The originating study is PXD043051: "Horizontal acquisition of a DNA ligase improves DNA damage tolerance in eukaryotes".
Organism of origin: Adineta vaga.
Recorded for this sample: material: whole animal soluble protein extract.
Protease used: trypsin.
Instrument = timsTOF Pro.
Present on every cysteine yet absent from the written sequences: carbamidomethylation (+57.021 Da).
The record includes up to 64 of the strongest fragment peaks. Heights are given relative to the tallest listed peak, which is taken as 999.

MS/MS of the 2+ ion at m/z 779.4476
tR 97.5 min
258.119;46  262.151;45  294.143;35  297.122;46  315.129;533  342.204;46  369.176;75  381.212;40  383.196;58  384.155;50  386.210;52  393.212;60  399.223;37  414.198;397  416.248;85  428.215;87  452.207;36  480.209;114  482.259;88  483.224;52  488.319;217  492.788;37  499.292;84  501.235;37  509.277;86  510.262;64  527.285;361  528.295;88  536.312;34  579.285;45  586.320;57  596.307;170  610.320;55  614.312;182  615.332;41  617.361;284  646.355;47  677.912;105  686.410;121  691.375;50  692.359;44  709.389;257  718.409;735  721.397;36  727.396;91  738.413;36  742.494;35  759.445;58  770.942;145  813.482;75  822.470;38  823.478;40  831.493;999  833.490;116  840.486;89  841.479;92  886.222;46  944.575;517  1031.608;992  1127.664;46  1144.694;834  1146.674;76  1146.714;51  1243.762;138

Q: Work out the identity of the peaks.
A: 262.151: y2 +SR, 488.319: y4 +LL, 617.361: y5 +E, 718.409: y6 +T, 831.493: y7 +L, 416.248: y7++, 944.575: y8 +I, 1031.608: y9 +S, 1144.694: y10 +L, 1243.762: y11 +V, 686.410: y12++ +Q, 315.129: b3 +GEQ, 414.198: b4 +V, 527.285: b5 +L, 614.312: b6 +S, 727.396: b7 +I, 840.486: b8 +L, 813.482: y7-H2O, 1127.664: y10-NH3, 297.122: b3-H2O, 509.277: b5-H2O, 596.307: b6-H2O, 709.389: b7-H2O, 822.470: b8-H2O, 586.320: a6, 823.478: b8-H2O isotope

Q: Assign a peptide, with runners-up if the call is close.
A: GEQVLSILTELLSR (prob. 0.99)

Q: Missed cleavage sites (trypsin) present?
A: No missed sites.

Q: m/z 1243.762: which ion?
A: m/z 1243.762 is y11: the last 11 residues (VLSILTELLSR), charge 1+.

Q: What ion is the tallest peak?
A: The peak at m/z 831.493 is y7: the last 7 residues (LTELLSR), charge 1+.

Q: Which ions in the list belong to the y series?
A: y2, y4, y5, y6, y7, y8, y9, y10, y11 and y12.